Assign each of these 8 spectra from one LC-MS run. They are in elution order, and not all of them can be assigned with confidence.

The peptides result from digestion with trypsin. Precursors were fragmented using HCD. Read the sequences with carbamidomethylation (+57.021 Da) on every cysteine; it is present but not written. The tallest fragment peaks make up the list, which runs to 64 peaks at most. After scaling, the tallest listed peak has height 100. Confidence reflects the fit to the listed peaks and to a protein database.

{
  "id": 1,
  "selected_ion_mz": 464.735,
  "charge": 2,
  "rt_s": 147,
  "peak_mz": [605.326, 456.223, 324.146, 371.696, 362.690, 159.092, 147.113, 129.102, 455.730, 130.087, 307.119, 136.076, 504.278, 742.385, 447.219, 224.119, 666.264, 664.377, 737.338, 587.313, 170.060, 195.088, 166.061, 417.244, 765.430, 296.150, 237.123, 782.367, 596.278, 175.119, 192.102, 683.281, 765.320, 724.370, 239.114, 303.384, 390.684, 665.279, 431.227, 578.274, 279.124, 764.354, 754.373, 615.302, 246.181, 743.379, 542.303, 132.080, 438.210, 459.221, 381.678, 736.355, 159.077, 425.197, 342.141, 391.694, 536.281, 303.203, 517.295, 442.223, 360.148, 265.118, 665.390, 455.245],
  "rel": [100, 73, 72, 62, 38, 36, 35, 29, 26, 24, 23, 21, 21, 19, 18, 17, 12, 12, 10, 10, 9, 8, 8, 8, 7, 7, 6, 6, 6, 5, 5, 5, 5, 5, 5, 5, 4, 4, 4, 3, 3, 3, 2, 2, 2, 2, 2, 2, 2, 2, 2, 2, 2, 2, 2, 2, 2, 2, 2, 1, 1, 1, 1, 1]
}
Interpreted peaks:
129.102 → y1-H2O
130.087 → y1-NH3
147.113 → y1
159.092 → Imm-W
239.114 → internal HT
246.181 → y2
296.150 → a2
303.203 → y3
324.146 → b2
362.690 → y8-H2O++
371.696 → y8++
417.244 → y5
425.197 → b3
455.730 → parent-H2O++
456.223 → parent-NH3++
504.278 → y6
587.313 → y7-H2O
605.326 → y7
665.279 → b7-H2O
724.370 → y8-H2O
742.385 → y8
764.354 → b8-H2O
Call: WHTSGGGVK - 0.99
Bonds covered: 7 of 8

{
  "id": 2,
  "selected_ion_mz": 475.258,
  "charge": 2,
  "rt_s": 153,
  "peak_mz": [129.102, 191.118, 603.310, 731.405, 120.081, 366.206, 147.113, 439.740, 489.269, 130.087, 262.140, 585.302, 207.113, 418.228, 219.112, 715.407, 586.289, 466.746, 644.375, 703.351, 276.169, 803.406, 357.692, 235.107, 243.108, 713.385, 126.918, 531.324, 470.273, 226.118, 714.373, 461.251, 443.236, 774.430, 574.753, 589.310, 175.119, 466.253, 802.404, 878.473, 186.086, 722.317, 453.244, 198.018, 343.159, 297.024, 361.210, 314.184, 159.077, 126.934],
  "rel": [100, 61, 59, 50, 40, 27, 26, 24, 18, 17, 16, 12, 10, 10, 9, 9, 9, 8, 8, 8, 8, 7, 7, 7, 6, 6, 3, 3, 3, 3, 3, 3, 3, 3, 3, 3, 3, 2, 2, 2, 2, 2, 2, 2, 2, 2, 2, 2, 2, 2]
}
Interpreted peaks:
120.081 → Imm-F
129.102 → y1-H2O
130.087 → y1-NH3
147.113 → y1
186.086 → internal NA
191.118 → a2
219.112 → b2
243.108 → internal NAG
262.140 → y2
276.169 → internal FK
314.184 → internal KNA
343.159 → internal AGVD
357.692 → y7-NH3++
361.210 → y3
366.206 → y7++
418.228 → y4
439.740 → y8++
443.236 → b4-H2O
461.251 → b4
466.253 → parent-H2O++
466.746 → parent-NH3++
489.269 → y5
585.302 → y6-H2O
586.289 → y6-NH3
589.310 → b6
603.310 → y6
714.373 → y7-NH3
731.405 → y7
803.406 → b8
878.473 → y8
Call: AFKNAGVDK - 0.99
Bonds covered: 8 of 8

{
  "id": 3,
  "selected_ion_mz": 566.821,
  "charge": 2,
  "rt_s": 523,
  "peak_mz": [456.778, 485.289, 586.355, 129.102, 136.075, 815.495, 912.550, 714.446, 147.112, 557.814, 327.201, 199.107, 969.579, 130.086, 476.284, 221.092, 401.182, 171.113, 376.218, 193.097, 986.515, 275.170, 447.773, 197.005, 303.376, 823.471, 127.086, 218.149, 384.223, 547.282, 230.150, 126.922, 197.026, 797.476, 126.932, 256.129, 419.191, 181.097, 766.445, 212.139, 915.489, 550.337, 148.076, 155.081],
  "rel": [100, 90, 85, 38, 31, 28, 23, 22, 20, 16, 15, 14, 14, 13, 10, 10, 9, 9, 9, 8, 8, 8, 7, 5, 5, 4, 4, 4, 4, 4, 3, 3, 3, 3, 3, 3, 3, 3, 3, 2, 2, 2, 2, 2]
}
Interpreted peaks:
127.086 → internal GP-CO
129.102 → y1-H2O
130.086 → y1-NH3
136.075 → Imm-Y
147.112 → y1
155.081 → internal GP
171.113 → internal PT-CO
181.097 → internal PT-H2O
193.097 → a2
199.107 → internal PT
212.139 → internal TK-H2O
218.149 → y2
221.092 → b2
230.150 → internal TK
256.129 → internal GPT
275.170 → y3
327.201 → internal PTK
376.218 → y4
384.223 → internal GPTK
401.182 → b4-H2O
419.191 → b4
447.773 → y9-H2O++
456.778 → y9++
476.284 → y10-H2O++
485.289 → y10++
547.282 → b5
557.814 → parent-H2O++
586.355 → y6
714.446 → y7
815.495 → y8
912.550 → y9
915.489 → b9
969.579 → y10
Call: YGPTKPLTGAK - 0.99
Bonds covered: 9 of 10 | Protein's organism: Stylophora pistillata

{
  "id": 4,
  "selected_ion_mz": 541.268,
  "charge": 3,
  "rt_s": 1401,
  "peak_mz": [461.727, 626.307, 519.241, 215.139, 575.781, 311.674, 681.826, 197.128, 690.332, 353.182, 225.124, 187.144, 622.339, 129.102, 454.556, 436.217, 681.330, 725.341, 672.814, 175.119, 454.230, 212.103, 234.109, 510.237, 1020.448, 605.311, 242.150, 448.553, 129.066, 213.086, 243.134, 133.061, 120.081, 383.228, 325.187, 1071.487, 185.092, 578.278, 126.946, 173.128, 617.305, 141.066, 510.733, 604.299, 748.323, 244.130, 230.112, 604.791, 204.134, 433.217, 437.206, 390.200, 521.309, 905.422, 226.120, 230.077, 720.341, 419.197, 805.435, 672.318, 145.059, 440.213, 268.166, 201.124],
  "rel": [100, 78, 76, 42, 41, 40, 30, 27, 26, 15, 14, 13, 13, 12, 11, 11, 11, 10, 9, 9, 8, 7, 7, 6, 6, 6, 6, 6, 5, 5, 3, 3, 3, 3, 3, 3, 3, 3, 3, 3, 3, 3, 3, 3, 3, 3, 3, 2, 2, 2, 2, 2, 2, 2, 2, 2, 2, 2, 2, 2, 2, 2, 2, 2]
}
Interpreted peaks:
120.081 → Imm-F
129.066 → internal GA
145.059 → internal SG
175.119 → y1
212.103 → internal QT-H2O
215.139 → a2
225.124 → b2-H2O
230.077 → internal DGG
230.112 → internal QT
242.150 → internal LQ
243.134 → b2
311.674 → y5++
353.182 → b3-H2O
433.217 → y8++
454.230 → b4-H2O
461.727 → y9++
510.237 → y10-H2O++
510.733 → y10-NH3++
519.241 → y10++
575.781 → y11++
605.311 → y5-NH3
617.305 → y12-H2O++
622.339 → y5
626.307 → y12++
681.330 → y13-H2O++
681.826 → y13-NH3++
690.332 → y13++
720.341 → y6-NH3
905.422 → y9-NH3
1020.448 → y10-NH3
Call: ELQTLDGGADSGFRR - 0.99
Bonds covered: 8 of 14

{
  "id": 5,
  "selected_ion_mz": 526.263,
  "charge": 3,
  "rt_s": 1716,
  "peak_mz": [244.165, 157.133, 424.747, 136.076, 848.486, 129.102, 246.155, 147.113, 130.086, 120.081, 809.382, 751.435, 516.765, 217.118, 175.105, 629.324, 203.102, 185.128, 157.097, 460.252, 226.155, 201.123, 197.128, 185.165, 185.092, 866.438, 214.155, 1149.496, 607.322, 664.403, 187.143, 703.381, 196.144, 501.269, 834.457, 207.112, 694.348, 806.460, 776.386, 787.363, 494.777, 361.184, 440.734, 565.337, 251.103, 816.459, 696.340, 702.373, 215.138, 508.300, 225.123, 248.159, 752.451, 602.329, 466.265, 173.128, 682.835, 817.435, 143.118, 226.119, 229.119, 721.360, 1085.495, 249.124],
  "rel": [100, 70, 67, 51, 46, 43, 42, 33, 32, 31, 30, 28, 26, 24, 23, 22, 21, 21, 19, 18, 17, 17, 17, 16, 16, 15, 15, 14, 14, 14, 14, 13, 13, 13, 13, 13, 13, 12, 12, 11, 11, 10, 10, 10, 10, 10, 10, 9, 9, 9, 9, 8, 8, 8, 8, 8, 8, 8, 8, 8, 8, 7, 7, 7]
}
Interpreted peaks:
129.102 → y1-H2O
130.086 → y1-NH3
147.113 → y1
157.133 → a2
185.128 → b2
226.155 → y2-H2O
244.165 → y2
501.269 → y5
629.324 → y7
Call: AIDKMIEM(+15.99)GAAADPK - 0.65; or AIDKM(+15.99)IEMGAAADPK - 0.20

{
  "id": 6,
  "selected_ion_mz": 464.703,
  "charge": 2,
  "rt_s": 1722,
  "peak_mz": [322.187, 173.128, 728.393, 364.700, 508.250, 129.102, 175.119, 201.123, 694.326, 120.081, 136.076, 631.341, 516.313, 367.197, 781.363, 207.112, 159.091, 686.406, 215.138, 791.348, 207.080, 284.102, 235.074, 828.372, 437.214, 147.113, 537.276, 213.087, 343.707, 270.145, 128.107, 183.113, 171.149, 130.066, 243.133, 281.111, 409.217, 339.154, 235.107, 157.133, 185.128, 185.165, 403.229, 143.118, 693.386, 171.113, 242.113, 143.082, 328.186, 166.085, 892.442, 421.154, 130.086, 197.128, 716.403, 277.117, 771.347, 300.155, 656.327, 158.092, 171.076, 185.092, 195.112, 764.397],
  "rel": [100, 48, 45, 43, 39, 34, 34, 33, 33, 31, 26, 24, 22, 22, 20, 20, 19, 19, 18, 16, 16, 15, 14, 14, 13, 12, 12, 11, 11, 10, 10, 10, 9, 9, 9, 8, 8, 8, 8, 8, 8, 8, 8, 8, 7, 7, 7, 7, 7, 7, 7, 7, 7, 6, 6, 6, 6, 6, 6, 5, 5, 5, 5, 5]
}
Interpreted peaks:
120.081 → Imm-F
158.092 → y1-NH3
159.091 → Imm-W
171.076 → b2-CH4SO
175.119 → y1
207.080 → a2
235.074 → b2
322.187 → y2
339.154 → y5-NH3++
421.154 → b3
437.214 → y3
508.250 → y4
694.326 → y5
781.363 → y6
Call: M(+15.99)SWADFR - 0.99
Bonds covered: 6 of 6

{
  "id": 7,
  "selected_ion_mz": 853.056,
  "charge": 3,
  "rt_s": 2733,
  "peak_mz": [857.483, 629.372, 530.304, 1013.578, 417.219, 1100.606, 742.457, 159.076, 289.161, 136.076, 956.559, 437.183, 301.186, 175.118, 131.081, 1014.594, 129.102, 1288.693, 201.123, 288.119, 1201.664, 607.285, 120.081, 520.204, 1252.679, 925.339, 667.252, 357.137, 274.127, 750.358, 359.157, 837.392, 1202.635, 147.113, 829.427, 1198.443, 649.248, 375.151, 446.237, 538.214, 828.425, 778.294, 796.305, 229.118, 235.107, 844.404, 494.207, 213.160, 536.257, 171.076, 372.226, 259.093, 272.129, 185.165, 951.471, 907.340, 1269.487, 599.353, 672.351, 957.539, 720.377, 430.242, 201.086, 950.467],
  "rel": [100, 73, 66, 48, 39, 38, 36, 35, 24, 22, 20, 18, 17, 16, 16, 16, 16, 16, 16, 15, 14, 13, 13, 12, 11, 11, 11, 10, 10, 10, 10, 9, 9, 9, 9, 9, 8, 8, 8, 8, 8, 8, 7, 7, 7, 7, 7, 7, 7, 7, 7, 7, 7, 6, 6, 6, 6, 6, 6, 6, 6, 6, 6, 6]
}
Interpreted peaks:
131.081 → a2
136.076 → Imm-Y
159.076 → b2
175.118 → y1
185.165 → internal IV-CO
201.086 → internal AE
201.123 → internal DI-CO
213.160 → internal IV
229.118 → internal DI
259.093 → internal EE
288.119 → b3
289.161 → y2
357.137 → b4-H2O
359.157 → internal SGVD
375.151 → b4
417.219 → y3
520.204 → b5-H2O
530.304 → y4
538.214 → b5
629.372 → y5
649.248 → b6-H2O
667.252 → b6
742.457 → y6
778.294 → b7-H2O
796.305 → b7
857.483 → y7
907.340 → b8-H2O
925.339 → b8
956.559 → y8
1013.578 → y9
1100.606 → y10
1198.443 → b11
1201.664 → y11
1269.487 → b12
1288.693 → y12
Call: SAESYEEESADASTSGVDIVLQNR - 0.99
Bonds covered: 20 of 23

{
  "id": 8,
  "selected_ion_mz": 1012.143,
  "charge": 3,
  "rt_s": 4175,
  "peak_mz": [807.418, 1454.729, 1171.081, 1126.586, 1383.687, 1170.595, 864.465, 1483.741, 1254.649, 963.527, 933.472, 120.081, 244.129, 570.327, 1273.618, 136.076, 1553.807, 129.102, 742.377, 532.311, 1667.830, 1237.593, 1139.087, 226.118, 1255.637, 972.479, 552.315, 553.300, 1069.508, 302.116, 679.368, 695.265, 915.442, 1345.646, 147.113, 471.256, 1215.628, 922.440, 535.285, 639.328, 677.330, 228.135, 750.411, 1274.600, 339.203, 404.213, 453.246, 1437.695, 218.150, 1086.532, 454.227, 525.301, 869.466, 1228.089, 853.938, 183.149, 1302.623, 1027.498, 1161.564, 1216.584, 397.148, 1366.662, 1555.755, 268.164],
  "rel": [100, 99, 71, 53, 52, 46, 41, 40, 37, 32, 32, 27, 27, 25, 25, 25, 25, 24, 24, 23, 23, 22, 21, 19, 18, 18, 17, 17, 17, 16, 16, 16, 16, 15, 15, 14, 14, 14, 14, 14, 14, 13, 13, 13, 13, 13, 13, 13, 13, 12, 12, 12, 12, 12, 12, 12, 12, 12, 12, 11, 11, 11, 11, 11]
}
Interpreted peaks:
120.081 → Imm-F
129.102 → y1-H2O
147.113 → y1
226.118 → internal PAG
268.164 → internal PLG
339.203 → internal APLG
404.213 → y7++
639.328 → y5
677.330 → internal PLGFFD
695.265 → b8
742.377 → y13++
807.418 → y7
915.442 → y17++
922.440 → y8
1027.498 → y19-NH3++
1069.508 → y9
1086.532 → y20++
1161.564 → y22-H2O++
1170.595 → y22++
1216.584 → y10
1228.089 → y23++
1273.618 → y11
1483.741 → y13
Call: GGGSSSFDPATQIGAM(+15.99)APLGFFDPAGFCKK - 0.90
Bonds covered: 12 of 29